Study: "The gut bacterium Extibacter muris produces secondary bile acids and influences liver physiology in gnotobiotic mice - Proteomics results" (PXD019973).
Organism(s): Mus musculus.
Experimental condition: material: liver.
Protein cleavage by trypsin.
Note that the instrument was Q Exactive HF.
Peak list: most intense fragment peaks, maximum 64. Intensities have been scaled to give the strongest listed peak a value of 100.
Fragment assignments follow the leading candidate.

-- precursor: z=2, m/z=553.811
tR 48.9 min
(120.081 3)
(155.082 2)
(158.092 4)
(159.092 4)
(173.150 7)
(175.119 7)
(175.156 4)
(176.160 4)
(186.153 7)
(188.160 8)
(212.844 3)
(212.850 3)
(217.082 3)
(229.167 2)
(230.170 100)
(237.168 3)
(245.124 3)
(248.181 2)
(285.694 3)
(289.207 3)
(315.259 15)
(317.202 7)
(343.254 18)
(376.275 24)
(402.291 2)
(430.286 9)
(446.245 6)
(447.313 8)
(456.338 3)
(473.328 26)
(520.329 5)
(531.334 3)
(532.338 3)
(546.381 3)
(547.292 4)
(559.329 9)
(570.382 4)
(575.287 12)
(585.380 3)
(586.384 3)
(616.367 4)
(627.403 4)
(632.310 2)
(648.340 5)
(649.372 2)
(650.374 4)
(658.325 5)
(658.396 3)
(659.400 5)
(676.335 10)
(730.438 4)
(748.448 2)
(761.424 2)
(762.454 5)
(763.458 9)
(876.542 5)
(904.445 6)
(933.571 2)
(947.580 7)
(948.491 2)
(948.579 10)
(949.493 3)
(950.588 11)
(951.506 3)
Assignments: {"175.119": "y1 +R", "317.202": "b1 +[TMT6plex]-S", "430.286": "b2 +L", "616.367": "b3 +W", "158.092": "y1-NH3", "245.124": "y2-NH3", "289.207": "a1", "402.291": "a2", "159.092": "immonium W", "230.170": "cleaved tag"}
Interpretation: [TMT6plex]-SLWTQSR
Estimated confidence: very likely
Not ruled out: none close
PTMs: a TMT 6/10/11-plex tag on the N-terminus
Formula: C46[13C]4H80N13[15N]O14
Calculated monoisotopic mass: 1105.6083 Da
Intensity explained: 32%
Observed mass: 1105.607 Da
Order not fixed by the main ion series: T4-S6